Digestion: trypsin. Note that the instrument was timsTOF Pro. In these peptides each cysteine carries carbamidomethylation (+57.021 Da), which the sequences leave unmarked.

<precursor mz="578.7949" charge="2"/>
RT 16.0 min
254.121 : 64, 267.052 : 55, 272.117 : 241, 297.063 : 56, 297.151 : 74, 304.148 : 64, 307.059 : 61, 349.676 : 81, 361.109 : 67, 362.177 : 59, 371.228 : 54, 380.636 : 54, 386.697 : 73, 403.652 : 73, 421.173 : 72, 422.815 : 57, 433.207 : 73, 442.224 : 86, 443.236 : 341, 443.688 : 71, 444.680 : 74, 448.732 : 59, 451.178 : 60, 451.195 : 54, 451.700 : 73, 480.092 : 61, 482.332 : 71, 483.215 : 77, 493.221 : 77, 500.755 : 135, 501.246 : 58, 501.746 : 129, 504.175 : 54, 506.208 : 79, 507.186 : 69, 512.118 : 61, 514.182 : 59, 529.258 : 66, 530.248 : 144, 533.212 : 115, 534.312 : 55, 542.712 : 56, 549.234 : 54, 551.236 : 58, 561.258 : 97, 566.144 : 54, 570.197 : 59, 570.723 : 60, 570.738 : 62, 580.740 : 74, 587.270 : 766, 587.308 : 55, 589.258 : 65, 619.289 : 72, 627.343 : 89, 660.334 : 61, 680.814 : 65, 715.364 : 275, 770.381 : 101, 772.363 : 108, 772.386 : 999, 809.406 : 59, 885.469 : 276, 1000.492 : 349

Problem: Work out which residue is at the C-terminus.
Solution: R = arginine.

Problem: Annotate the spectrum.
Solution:
530.248  y_4
587.270  y_5
715.364  y_6
772.386  y_7
386.697  y_7++
885.469  y_8
443.236  y_8++
1000.492  y_9
500.755  y_9++
272.117  b_3
442.224  b_5
627.343  b_7
349.676  y_6-NH3++

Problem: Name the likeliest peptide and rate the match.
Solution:
* GVDIGKGPEER - almost certain

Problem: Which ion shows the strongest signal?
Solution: The identity of the m/z 772.386 peak is y_7: the last 7 residues (GKGPEER), charge 1+.

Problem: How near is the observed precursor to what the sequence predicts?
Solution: Referenced to the computed m/z of 578.8015, the error is -11.4 ppm.

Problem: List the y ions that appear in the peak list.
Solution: y4, y5, y6, y7, y8 and y9.